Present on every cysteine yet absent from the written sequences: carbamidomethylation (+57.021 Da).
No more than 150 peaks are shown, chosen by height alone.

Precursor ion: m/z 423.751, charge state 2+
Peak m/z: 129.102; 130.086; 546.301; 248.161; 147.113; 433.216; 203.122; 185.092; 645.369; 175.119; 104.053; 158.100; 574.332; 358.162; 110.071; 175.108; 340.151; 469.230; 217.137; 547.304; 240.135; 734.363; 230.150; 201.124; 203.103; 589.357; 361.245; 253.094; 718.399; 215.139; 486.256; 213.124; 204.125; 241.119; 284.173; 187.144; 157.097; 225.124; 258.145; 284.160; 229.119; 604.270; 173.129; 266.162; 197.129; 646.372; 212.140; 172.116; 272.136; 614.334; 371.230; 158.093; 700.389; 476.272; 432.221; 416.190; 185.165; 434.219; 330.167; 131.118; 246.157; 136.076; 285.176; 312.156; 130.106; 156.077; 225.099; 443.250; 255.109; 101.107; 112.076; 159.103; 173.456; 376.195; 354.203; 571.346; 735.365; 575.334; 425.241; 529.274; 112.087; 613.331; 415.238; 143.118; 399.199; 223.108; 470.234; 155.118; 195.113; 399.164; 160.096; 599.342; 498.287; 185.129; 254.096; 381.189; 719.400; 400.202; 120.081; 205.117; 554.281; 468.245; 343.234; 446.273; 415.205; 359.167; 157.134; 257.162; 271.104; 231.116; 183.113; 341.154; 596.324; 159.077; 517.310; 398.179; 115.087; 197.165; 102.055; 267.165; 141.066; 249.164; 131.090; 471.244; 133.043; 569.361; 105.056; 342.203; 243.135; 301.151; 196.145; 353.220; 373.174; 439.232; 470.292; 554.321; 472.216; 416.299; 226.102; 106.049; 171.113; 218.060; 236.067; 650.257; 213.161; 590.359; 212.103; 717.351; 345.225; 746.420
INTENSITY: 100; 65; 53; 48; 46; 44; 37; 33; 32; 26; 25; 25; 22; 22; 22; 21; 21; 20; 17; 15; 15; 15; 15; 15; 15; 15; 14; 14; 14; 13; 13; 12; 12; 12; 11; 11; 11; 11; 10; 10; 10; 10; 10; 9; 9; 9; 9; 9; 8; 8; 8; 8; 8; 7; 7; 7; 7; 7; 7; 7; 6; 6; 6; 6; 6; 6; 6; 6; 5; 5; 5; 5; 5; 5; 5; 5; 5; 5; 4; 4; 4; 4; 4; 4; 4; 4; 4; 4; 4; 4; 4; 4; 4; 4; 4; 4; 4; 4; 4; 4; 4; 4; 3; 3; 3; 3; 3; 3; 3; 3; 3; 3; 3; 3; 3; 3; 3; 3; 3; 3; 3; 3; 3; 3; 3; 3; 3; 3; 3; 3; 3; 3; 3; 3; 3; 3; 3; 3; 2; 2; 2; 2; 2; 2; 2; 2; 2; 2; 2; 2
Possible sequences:
- KELDITK, 99%
Modifications: none; Share of listed intensity explained: 37%; Cleavages seen: 6 of 6; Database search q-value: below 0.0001; From protein: Lysine 5,6-aminomutase alpha subunit (FN1863, Q8RHX7); Protein positions: 100-106; Taxon: Fusobacterium nucleatum; Measured neutral mass: 845.487 Da
Ion assignments: 129.102 = y_1-H2O, 130.086 = y_1-NH3, 248.161 = y_2, 147.113 = y_1, 358.162 = ELD internal, 340.151 = ELD-H2O internal, 469.230 = b_4-NH3, 240.135 = b_2-H2O, 230.150 = a_2, 589.357 = y_5, 361.245 = y_3, 718.399 = y_6, 486.256 = b_4, 241.119 = b_2-NH3, 258.145 = b_2, 371.230 = b_3, 700.389 = b_6, 476.272 = y_4, 330.167 = DIT internal, 312.156 = DIT-H2O internal, 130.106 = y_1-H2O 13C, 443.250 = LDIT internal, 101.107 = a_1, 354.203 = b_3-NH3, 571.346 = y_5-H2O, 415.238 = parent-NH3++, 470.234 = b_4-NH3 13C, 599.342 = b_5, 719.400 = y_6 13C, 468.245 = b_4-H2O, 343.234 = a_3, 359.167 = ELD internal 13C, 341.154 = ELD-H2O internal 13C, 102.055 = immonium E, 249.164 = y_2 13C, 131.090 = y_1-NH3 13C, 471.244 = ELDI internal, 342.203 = LDI internal, 353.220 = b_3-H2O, 590.359 = y_5 13C
Apparently also in the isolation window: TTVLGSNR (2+), giving 175.119 = y_1, 203.103 = b_2, 376.195 = y_3, 433.216 = y_4, 546.301 = y_5, 645.369 = y_6, 746.420 = y_7

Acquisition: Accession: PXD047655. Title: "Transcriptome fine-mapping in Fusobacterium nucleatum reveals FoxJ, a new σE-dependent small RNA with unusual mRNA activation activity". Sample species: Fusobacterium nucleatum subsp. nucleatum ATCC 23726. The sample: strain: ATCC 23726; material: cells; genome: NZ_CP028109.1. Digested with trypsin. The peptide ions were fragmented by HCD; the mass spectrometer was Orbitrap Fusion.